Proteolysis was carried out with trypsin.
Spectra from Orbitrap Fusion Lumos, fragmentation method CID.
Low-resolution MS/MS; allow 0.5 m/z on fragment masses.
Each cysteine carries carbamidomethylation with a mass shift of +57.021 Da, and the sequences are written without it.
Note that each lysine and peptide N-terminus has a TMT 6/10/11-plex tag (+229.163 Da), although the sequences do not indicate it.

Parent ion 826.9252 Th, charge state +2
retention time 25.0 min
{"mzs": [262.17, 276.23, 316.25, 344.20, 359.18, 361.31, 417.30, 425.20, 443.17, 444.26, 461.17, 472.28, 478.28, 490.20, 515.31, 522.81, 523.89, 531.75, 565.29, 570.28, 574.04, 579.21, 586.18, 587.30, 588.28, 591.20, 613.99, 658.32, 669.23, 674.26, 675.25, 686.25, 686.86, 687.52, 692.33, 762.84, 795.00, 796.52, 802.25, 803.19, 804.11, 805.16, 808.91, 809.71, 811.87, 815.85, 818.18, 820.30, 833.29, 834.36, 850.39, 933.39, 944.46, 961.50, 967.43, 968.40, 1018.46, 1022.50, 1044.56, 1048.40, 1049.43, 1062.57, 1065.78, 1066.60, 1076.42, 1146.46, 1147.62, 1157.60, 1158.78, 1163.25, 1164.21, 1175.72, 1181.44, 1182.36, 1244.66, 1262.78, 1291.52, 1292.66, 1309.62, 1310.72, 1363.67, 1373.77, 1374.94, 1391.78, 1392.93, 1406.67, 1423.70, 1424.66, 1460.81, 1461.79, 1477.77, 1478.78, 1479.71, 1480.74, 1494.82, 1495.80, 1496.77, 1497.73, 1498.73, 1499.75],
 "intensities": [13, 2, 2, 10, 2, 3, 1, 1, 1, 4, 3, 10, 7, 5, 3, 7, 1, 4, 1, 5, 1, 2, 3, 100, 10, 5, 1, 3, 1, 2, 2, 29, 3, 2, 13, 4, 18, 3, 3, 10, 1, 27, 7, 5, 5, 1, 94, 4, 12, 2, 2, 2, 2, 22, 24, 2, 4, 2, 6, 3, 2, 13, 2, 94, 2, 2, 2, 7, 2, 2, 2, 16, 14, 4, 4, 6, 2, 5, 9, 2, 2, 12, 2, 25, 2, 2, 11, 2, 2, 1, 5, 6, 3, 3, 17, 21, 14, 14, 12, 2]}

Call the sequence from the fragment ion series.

The precursor m/z of 826.9252 at charge 2+ translates to a neutral mass of 1651.836 Da.

y ladder, starting at 19.018 for water plus a proton, read from the C-terminus:
y2 262.17: +243.15 = a gap that could be D + Q, or E + N, or G + W, or R + S
y4 478.28: +216.11 = a gap that could be D + T, or E + S
y6 692.33: +214.05 = a gap that could be D + V, or L/I + T
y8 967.43: +275.10 = a gap that could be C(+57.02) + D, or F + Q, or M(+15.99) + Q
y9 1066.60: +99.17 = V
y10 1181.44: +114.84 = D
y11 1309.62: +128.18 = Q
From: last y ion; to: whole peptide (MH+); difference: 343.22 = N with the terminal +229.16

b series, read from the N-terminus, starting from a proton (1.007):
b1 344.20: +343.19 = N with the terminal +229.16
b2 472.28: +128.08 = Q
b3 587.30: +115.02 = D
b4 686.25: +98.95 = V
b5 833.29: +147.04 = F
b6 961.50: +128.21 = Q
b7 1062.57: +101.07 = T
b8 1175.72: +113.15 = L/I
b9 1262.78: +87.06 = S
b10 1391.78: +129.00 = E
b11 1478.78: +87.00 = S
From the last b ion to the whole peptide (MH+ - H2O): 156.05 = R

matched_peptide = NQDVFQTLSESR; calculated_mass = 1651.837 Da. The masses do not tell L from I, so that choice is not read from the ladders.

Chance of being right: 99%
Fragment ions: [(587.30, "b3"), (818.18, "prec-18^2+"), (1066.60, "y9"), (686.25, "b4"), (1391.78, "b10"), (967.43, "y8"), (961.50, "b6"), (1175.72, "b8"), (1181.44, "y10"), (692.33, "y6"), (262.17, "y2"), (1062.57, "b7"), (833.29, "b5"), (1373.77, "b10-18"), (472.28, "b2"), (344.20, "b1"), (588.28, "b3 isotope"), (1309.62, "y11"), (1157.60, "b8-18"), (478.28, "y4"), (1044.56, "b7-18"), (1262.78, "b9"), (1478.78, "b11"), (1292.66, "y11-17"), (570.28, "b3-17"), (444.26, "a2"), (1244.66, "b9-18"), (1182.36, "y10 isotope"), (461.17, "y4-17"), (658.32, "a4"), (1479.71, "b11 isotope"), (316.25, "a1"), (1374.94, "b10-18 isotope"), (675.25, "y6-17"), (968.40, "y8 isotope"), (1158.78, "b8-18 isotope"), (1310.72, "y11 isotope"), (834.36, "b5 isotope"), (1392.93, "b10 isotope")]